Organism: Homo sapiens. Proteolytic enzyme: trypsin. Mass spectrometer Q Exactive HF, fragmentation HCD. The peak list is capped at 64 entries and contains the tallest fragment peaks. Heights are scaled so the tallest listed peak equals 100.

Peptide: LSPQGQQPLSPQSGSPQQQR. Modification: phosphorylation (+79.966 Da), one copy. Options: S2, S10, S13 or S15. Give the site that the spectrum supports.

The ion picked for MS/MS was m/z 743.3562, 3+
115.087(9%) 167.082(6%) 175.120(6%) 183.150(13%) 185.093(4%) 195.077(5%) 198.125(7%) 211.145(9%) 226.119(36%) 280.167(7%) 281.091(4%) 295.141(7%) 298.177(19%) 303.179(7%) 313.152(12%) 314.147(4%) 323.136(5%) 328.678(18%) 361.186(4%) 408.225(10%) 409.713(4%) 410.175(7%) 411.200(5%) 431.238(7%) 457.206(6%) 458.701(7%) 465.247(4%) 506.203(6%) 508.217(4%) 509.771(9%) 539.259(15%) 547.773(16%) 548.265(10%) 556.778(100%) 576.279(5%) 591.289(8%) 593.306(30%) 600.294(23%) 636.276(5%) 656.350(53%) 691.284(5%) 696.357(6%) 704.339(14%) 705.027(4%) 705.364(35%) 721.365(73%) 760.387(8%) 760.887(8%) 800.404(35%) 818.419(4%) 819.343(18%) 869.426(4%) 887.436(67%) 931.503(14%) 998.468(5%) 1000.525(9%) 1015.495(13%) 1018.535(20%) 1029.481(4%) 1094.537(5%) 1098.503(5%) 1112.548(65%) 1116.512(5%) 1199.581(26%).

The evidence from y11++ at 600.294, y13++ at 705.364 and y11 at 1199.581 fits S2 and not S10. The fragment evidence, y10++ at 556.778, y8 at 887.436 and y10 at 1112.548, agrees with S2 but not with S13. There is a fit between y10++ at 556.778, y8 at 887.436 and y10 at 1112.548 and S2, and none between y10++ at 556.778, y8 at 887.436 and y10 at 1112.548 and S15. The site turns out to be S2: LS[Phospho]PQGQQPLSPQSGSPQQQR.

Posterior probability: 0.99
Ions assigned: 175.120 = y1, 303.179 = y2, 431.238 = y3, 656.350 = y5, 328.678 = y5++, 800.404 = y7, 887.436 = y8, 1015.495 = y9, 1112.548 = y10, 556.778 = y10++, 1199.581 = y11, 600.294 = y11++, 705.364 = y13++, 281.091 = b2, 506.203 = b4, 691.284 = b6, 819.343 = b7, 1029.481 = b9, 1116.512 = b10, 869.426 = y8-H2O, 998.468 = y9-NH3, 1094.537 = y10-H2O, 547.773 = y10-H2O++, 548.265 = y10-NH3++, 591.289 = y11-H2O++, 696.357 = y13-H2O++, 760.387 = y14-H2O++, 280.167 = b3-H3PO4, 408.225 = b4-H3PO4, 465.247 = b5-H3PO4, 593.306 = b6-H3PO4, 721.365 = b7-H3PO4, 818.419 = b8-H3PO4, 931.503 = b9-H3PO4, 1018.535 = b10-H3PO4, 1098.503 = b10-H2O, 167.082 = int SP-H2O, 183.150 = int PL-CO, 185.093 = int SP, 198.125 = int PQ-CO, 211.145 = int PL, 226.119 = int PQ, 295.141 = int SPQ-H2O, 298.177 = int PLS, 313.152 = int SPQ, 314.147 = int QGQ, 411.200 = int PQGQ, 457.206 = int PQSGS, 539.259 = int PQGQQ, 760.887 = y14-H2O++ isotope